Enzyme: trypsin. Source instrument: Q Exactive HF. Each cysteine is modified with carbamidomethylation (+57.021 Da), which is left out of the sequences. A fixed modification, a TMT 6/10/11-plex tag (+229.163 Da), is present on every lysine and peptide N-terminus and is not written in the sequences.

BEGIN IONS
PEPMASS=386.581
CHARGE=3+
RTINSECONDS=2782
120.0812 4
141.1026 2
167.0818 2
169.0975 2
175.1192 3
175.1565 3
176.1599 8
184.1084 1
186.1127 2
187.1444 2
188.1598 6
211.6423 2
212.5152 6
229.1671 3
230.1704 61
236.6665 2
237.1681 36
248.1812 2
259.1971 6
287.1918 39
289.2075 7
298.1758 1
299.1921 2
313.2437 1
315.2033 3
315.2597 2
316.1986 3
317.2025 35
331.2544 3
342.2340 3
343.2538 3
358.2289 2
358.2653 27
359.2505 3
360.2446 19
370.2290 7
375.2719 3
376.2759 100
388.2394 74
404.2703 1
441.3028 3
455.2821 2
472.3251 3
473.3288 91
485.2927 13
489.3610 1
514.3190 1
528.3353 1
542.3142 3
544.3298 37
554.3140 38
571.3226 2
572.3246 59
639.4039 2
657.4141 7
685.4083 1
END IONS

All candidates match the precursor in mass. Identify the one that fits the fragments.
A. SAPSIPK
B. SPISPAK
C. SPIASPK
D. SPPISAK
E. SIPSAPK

A, sequence SAPSIPK. In terms of matched b and y ions, the counts are 8 for A, 3 for B, 6 for C, 2 for D and 6 for E.

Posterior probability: 98%
What each peak is:
376.28,y1
473.33,y2
237.17,y2 2+
317.20,b1
388.24,b2
485.29,b3
572.32,b4
685.41,b5
358.27,y1-H2O
359.25,y1-NH3
370.23,b2-H2O
554.31,b4-H2O
289.21,a1
360.24,a2
544.33,a4
657.41,a5
141.10,internal-AP-CO
169.10,internal-AP
298.18,internal-PSI
230.17,intact tag